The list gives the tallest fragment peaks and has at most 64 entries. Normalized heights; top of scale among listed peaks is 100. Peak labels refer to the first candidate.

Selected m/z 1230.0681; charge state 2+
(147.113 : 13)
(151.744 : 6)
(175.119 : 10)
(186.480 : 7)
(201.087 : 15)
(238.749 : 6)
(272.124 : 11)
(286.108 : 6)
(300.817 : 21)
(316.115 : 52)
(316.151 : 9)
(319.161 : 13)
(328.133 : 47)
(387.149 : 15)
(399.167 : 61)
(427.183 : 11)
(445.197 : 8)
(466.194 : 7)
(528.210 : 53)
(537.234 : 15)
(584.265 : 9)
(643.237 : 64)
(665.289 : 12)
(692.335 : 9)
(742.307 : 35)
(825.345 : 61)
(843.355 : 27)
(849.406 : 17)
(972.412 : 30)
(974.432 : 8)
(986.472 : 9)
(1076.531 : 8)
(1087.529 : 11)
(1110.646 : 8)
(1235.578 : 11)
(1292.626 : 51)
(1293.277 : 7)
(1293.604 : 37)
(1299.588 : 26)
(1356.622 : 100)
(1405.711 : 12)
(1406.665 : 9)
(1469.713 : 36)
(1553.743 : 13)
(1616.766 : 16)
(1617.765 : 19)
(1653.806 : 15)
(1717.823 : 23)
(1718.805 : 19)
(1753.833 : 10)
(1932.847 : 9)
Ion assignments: 147.11 y1+, 201.09 internal AE, 272.12 internal AAE, 316.12 internal AED, 316.15 internal DVT, 319.16 y3+, 328.13 b3+, 387.15 internal AAED, 399.17 b4+, 466.19 y4+, 528.21 b5+, 537.23 y5+, 643.24 b6+, 665.29 y6+, 742.31 b7+, 825.35 b8-H2O+, 843.36 b8+, 849.41 y8+, 972.41 b9-H2O+, 986.47 y9+, 1087.53 y10+, 1292.63 y13-CH4SO+, 1299.59 y12+, 1356.62 y13+, 1405.71 y14-CH4SO+, 1469.71 y14+, 1616.77 y15+, 1617.77 y15+ M+1, 1717.82 y16+
Sequences that fit:
1) C(pyrocam)LAAEDVTFIGPDTHAIQAM(ox)GDK [70%]
2) another sequence or form [30%]
Neutral mass: 2458.122 Da

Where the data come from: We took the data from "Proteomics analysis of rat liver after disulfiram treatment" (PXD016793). Source organism: Rattus norvegicus. Sample conditions: strain: Sprague-Dawley; material: liver; treatment: none (standard diet alone); dose: 0 mg/kg body weight; medium: standard diet; time: 12 weeks. Protein cleavage by trypsin. Peptides were fragmented with HCD and the spectra were recorded on Q Exactive.